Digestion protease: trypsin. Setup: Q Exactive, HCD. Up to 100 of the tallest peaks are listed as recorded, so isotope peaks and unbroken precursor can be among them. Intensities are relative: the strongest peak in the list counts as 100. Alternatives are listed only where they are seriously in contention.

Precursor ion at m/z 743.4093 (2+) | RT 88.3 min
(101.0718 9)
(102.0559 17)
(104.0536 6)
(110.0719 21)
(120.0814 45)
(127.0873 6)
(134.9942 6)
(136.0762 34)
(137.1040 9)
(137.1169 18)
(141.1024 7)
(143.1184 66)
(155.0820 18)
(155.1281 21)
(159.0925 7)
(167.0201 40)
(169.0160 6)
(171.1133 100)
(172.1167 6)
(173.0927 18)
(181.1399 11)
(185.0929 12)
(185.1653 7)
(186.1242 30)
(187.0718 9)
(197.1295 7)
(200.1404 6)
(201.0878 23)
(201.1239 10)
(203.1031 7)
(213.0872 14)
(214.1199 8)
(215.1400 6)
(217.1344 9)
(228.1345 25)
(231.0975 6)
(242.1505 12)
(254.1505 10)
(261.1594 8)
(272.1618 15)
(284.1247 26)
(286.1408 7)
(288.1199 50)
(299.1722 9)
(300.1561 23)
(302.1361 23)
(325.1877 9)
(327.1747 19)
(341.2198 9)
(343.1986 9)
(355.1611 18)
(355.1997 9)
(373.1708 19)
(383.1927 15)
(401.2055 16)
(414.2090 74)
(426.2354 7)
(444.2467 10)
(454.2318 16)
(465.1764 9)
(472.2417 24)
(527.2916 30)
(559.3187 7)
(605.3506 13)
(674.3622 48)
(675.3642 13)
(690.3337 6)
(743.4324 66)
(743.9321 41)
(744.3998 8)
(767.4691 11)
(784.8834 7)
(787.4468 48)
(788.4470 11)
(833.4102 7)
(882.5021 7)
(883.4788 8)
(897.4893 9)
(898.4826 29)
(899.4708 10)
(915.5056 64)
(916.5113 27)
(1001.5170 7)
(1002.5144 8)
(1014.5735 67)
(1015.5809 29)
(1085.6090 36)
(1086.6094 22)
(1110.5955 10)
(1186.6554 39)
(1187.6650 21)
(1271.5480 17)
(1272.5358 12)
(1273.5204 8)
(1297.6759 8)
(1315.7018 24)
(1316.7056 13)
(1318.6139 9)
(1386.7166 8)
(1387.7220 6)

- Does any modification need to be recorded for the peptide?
  Yes. To report: a heavy SILAC label on K14.

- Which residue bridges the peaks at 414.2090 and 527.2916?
  The spacing of 113.0826 matches leucine or isoleucine (L/I), whose residue mass is 113.0841.

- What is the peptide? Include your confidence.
  - VAETAVQLFISGDK(+8) [99%]

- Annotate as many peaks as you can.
  101.0718 -> immonium Q | 102.0559 -> immonium E | 120.0814 -> immonium F | 137.1169 -> y1-H2O | 143.1184 -> a2 | 155.0820 -> int(TA-H2O) | 155.1281 -> y1 | 171.1133 -> b2 | 172.1167 -> b2 isotope | 173.0927 -> int(TA) | 200.1404 -> int(VQ-CO) | 201.0878 -> int(AE) | 201.1239 -> int(IS) | 203.1031 -> int(ET-CO) | 213.0872 -> int(ET-H2O) | 228.1345 -> int(VQ) | 231.0975 -> int(ET) | 242.1505 -> int(QL) | 261.1594 -> int(LF) | 272.1618 -> a3 | 284.1247 -> int(AET-H2O) | 299.1722 -> int(AVQ) | 300.1561 -> b3 | 302.1361 -> int(AET) | 327.1747 -> y3 | 341.2198 -> int(VQL) | 373.1708 -> int(AETA) | 383.1927 -> b4-H2O | 401.2055 -> b4 | 414.2090 -> y4 | 444.2467 -> a5 | 454.2318 -> b5-H2O | 472.2417 -> b5 | 527.2916 -> y5 | 674.3622 -> y6 | 675.3642 -> y6 isotope | 787.4468 -> y7 | 788.4470 -> y7 isotope | 897.4893 -> y8-H2O | 898.4826 -> y8-NH3 | 915.5056 -> y8 | 916.5113 -> y8 isotope | 1014.5735 -> y9 | 1015.5809 -> y9 isotope | 1085.6090 -> y10 | 1086.6094 -> y10 isotope | 1186.6554 -> y11 | 1187.6650 -> y11 isotope | 1315.7018 -> y12 | 1316.7056 -> y12 isotope

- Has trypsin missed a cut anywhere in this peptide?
  It has none.

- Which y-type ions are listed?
  y1, y3, y4, y5, y6, y7, y8, y9, y10, y11 and y12.

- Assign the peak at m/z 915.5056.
  m/z: 915.5056 | Ion: y8 | Description: the last 8 residues (QLFISGDK), charge 1+

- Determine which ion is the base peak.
  m/z 171.1133 is labelled b2, which refers to the first 2 residues (VA), charge 1+.